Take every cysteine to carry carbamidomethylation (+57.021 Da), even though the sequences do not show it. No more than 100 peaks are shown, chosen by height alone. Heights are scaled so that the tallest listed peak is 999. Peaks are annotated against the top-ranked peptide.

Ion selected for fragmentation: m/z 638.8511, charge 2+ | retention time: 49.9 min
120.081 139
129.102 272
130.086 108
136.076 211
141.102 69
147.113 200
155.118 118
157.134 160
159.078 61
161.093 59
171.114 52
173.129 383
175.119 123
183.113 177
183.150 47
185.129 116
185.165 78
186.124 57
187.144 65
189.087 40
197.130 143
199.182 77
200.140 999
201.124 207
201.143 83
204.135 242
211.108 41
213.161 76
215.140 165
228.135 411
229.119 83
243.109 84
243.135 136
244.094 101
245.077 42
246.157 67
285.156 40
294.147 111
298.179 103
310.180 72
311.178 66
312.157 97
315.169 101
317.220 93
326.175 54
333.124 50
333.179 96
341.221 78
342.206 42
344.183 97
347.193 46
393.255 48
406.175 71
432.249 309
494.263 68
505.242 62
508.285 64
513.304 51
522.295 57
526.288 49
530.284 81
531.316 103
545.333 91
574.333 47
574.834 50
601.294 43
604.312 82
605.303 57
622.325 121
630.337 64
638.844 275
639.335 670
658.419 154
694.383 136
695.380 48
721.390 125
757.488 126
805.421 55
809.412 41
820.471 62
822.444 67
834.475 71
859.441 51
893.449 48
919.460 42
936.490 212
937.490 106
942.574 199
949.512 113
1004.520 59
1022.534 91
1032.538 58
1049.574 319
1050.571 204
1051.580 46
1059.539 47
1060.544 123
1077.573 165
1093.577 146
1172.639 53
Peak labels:
mz,ion
147.113,y1
204.135,y2
333.179,y3
432.249,y4
531.316,y5
694.383,y6
822.444,y7
936.490,y8
1049.574,y9
228.135,b2
341.221,b3
129.102,y1-H2O
130.086,y1-NH3
186.124,y2-H2O
315.169,y3-H2O
513.304,y5-H2O
805.421,y7-NH3
919.460,y8-NH3
1032.538,y9-NH3
211.108,b2-NH3
200.140,a2
630.337,precursor-NH3++
406.175,int NQY
505.242,int NQYV
136.076,imm. Y
201.143,a2 M+1
695.380,y6 M+1
937.490,y8 M+1
1050.571,y9 M+1
1051.580,y9 M+2
Potential peptides:
* NILNQYVVEGK | very high
Modifications: none
Monoisotopic mass: 1275.6823 Da
Share of listed intensity explained: 40%
Cleavages seen: 9 of 10
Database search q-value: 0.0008
Measured neutral mass: 1275.688 Da

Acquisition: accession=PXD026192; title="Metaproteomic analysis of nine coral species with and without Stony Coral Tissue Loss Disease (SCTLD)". Sample conditions: organism: Diploria labyrinthiformis; material: coral nubbin (tissue with skeleton). Digestion: trypsin. Mass spectrometer used: Orbitrap Fusion Lumos.